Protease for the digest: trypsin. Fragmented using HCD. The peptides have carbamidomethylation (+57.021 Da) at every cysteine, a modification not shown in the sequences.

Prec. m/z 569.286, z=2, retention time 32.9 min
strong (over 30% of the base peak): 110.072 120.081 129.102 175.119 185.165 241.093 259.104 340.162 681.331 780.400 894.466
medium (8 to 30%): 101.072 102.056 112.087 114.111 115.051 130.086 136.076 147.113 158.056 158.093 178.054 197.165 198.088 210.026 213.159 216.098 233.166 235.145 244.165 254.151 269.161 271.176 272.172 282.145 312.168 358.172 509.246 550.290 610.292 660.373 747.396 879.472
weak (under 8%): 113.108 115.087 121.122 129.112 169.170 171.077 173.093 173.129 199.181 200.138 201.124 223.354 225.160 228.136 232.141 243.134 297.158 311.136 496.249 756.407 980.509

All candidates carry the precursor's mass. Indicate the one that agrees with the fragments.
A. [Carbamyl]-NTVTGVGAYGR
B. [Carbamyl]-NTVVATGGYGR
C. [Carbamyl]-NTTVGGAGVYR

B

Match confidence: confident
Matched peaks: 112.087 (imm R-NH3); 115.051 (int(GG)); 129.112 (imm R); 136.076 (imm Y); 158.056 (b1); 158.093 (y1-NH3); 173.093 (int(AT)); 173.129 (int(TV-CO)); 175.119 (y1); 198.088 (int(TGG-H2O)); 201.124 (int(TV)); 216.098 (int(TGG)); 232.141 (y2); 241.093 (b2-H2O); 259.104 (b2); 340.162 (b3-H2O); 358.172 (b3); 509.246 (y5); 610.292 (y6); 681.331 (y7); 780.400 (y8); 879.472 (y9); 980.509 (y10)